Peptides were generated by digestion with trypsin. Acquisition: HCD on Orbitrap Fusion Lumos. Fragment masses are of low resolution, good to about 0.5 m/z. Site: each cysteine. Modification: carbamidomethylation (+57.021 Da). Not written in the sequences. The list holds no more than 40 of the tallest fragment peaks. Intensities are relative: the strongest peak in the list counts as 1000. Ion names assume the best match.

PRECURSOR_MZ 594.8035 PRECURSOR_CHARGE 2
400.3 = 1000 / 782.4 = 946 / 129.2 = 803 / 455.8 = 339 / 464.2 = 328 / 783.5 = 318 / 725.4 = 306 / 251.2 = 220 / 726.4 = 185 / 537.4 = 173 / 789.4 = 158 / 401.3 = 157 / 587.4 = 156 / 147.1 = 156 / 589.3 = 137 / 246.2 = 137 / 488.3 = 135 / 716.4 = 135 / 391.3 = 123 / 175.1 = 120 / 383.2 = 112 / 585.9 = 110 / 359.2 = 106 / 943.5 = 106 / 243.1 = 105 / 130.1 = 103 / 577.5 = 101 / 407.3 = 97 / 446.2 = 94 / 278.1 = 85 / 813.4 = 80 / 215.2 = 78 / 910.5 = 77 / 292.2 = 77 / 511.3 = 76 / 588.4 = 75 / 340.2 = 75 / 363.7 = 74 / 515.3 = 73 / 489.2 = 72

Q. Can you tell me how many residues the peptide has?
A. 10 residues long.

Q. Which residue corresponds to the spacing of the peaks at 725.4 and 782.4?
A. The spacing of 57.0 matches glycine (G), whose residue mass is 57.0.

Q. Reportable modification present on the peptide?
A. No, none.

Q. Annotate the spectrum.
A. 175.1 (y1), 400.3 (y3), 515.3 (y4), 725.4 (y6), 782.4 (y7), 910.5 (y8), 455.8 (y8 2+), 537.4 (y9 2+), 407.3 (b3), 464.2 (b4), 789.4 (b7), 383.2 (y3-NH3), 446.2 (b4-H2O), 251.2 (a2), 585.9 (precursor-H2O 2+), 401.3 (y3 13C), 726.4 (y6 13C), 783.5 (y7 13C)

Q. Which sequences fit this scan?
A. DYKGPLDPQR (prob. 99%)

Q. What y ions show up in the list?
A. y1, y3, y4, y6, y7, y8 and y9.